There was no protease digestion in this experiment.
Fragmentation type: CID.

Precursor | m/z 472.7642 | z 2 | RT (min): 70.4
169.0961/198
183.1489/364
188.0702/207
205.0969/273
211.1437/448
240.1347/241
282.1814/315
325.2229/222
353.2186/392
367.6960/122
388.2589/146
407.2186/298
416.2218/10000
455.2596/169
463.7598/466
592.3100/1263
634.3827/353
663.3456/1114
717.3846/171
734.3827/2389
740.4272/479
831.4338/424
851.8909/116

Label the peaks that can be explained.
y1: 205.0969
y5: 592.3100
y6: 663.3456
y7: 734.3827
y7 2+: 367.6960
y8: 831.4338
y8 2+: 416.2218
b2: 211.1437
b3: 282.1814
b4: 353.2186
b8: 740.4272
y8-H2O 2+: 407.2186
a2: 183.1489
a4: 325.2229
parent-H2O 2+: 463.7598
internal PA: 169.0961
internal PAA: 240.1347

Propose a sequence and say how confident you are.
LPAAGKTTW
Chance of being right: 99%

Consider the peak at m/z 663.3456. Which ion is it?
The annotation at m/z 663.3456 is y6, which stands for the last 6 residues (AGKTTW), charge 1+.

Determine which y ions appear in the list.
y1, y5, y6, y7 and y8.